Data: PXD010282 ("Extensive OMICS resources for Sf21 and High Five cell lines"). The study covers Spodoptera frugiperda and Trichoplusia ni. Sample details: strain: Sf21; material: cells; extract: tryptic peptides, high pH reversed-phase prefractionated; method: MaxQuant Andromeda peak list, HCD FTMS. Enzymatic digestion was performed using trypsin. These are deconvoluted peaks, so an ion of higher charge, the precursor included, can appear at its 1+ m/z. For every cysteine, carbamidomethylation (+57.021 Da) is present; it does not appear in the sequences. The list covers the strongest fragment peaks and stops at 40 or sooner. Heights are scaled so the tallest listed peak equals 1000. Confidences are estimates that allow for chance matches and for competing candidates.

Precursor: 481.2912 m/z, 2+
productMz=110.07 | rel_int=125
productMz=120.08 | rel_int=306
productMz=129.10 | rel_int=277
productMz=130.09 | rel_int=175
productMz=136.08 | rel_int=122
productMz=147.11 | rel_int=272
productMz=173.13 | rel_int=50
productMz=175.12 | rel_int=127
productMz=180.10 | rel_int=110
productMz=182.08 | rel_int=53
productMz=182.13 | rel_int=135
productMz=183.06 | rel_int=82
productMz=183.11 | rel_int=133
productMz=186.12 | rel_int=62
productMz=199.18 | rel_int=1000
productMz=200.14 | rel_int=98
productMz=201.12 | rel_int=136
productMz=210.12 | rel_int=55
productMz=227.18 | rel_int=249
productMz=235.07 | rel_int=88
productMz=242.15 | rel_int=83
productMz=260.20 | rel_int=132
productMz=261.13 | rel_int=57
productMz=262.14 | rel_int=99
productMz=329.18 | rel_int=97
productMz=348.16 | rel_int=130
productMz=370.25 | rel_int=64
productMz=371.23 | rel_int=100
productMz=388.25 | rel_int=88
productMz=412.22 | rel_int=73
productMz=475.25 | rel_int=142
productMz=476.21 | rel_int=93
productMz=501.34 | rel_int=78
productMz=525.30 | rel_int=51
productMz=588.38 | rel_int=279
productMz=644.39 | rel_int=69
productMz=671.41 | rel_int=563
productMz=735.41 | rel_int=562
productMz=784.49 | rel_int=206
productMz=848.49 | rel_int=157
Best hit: IIM(ox)SLQLK
Estimated confidence: high, 99%
Calculated mass: 960.5678 Da
Mass error: +0.1 ppm
Intensity explained: 73%
Protein: Extended synaptotagmin-1 isoform X1 (LOC118262409, A0A9R0EFH1)
Species: Spodoptera frugiperda
Measured neutral mass: 960.568 Da
Order not fixed by the main ion series: none
Peak labels:
y1: 147.11
y2: 260.20
y3: 388.25
y4: 501.34
y5: 588.38
y6: 735.41
y7: 848.49
b2: 227.18
y1-H2O: 129.10
y1-NH3: 130.09
y3-H2O: 370.25
y3-NH3: 371.23
y6-CH4SO: 671.41
y7-CH4SO: 784.49
a2: 199.18
int(SL-CO): 173.13
int(SL-H2O): 183.11
int(SL): 201.12
int(M(ox)S): 235.07
int(LQ): 242.15
int(IM(ox)): 261.13
int(SLQ): 329.18
int(IM(ox)S): 348.16